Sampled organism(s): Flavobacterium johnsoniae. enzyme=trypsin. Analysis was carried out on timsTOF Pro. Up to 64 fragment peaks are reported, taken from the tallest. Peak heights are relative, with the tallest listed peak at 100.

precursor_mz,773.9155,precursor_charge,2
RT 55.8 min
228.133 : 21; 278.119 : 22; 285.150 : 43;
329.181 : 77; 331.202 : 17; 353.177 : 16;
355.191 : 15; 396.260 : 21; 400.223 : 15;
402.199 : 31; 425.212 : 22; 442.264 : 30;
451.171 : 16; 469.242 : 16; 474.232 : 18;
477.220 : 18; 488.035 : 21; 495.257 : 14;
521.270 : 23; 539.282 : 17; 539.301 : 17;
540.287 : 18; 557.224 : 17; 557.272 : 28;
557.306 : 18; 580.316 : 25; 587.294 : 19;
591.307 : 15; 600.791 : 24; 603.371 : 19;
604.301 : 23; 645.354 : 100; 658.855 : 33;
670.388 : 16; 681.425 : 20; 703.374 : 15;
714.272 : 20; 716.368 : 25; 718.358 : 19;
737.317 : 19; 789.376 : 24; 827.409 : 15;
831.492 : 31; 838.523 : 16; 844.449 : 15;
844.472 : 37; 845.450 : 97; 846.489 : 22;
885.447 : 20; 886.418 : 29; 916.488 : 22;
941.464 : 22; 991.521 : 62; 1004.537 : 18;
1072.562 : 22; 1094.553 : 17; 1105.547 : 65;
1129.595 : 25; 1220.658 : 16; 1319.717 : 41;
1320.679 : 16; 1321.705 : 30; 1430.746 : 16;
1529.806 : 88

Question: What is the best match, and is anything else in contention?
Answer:
1. VQTINFAQNISSPK (0.99)

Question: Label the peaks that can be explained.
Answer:
645.354 y6
329.181 b3
1105.547 y10
991.521 y9
402.199 internal NISS
442.264 b4
1129.595 b10
228.133 b2
885.447 b8-NH3
539.282 b5-NH3
400.223 y4-H2O
844.449 y8
703.374 b6

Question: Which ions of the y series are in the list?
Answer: y6, y8, y9 and y10.

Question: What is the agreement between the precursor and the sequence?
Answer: Computed m/z 773.9148, giving +0.9 ppm error.

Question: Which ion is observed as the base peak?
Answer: Ion: y6. m/z: 645.354. Corresponds to the last 6 residues (NISSPK), charge 1+.